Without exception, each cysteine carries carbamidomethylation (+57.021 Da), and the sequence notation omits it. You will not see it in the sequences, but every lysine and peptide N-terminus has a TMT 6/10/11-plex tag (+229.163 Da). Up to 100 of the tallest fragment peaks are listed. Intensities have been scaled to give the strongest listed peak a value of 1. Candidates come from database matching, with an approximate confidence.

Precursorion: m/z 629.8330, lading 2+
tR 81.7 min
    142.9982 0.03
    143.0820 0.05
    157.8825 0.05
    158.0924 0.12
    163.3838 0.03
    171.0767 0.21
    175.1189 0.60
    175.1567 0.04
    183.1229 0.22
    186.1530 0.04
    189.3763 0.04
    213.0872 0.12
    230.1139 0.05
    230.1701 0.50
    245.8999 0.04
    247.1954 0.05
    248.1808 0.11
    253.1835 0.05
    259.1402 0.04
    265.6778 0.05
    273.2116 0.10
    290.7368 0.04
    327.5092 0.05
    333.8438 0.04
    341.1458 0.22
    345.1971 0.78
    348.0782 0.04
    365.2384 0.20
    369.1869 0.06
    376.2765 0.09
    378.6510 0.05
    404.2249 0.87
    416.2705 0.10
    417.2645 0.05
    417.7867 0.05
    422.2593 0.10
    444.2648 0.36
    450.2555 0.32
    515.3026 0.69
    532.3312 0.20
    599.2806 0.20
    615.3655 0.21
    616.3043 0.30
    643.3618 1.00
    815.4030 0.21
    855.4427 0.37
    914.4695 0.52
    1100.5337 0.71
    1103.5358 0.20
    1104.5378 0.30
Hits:
#1 DVAQPDQTR (very strong, 99%)
Backbone bonds with an ion: 6 of 8
Organism: Homo sapiens
Precursor neutral mass: 1257.651 Da
Peptide ends: one end was not made by the enzyme
Marked peaks:
b4 643.36
y3 404.22
b1 345.20
b3 515.30
y1 175.12
y8 914.47
tag ion 230.17
b6 855.44
b2 444.26
y5 616.30
internal QPD 341.15
y7 815.40
a4 615.37
y5-NH3 599.28
internal PD 213.09
y1-NH3 158.09
a2 416.27
internal QT 230.11
y2-NH3 259.14

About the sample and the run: The sample was obtained from Homo sapiens. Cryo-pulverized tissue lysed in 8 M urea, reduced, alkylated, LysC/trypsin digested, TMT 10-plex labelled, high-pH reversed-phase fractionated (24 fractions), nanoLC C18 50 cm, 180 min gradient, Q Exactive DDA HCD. Experimental condition: material: lung tissue; clinical group: never-smoker lung adenocarcinoma without EGFR or ALK alteration; extract: tryptic peptides, high-pH reversed-phase fraction, global proteome; fraction: 9. Peptides were generated by digestion with trypsin. Instrument used: Q Exactive. Fragmentation used: HCD.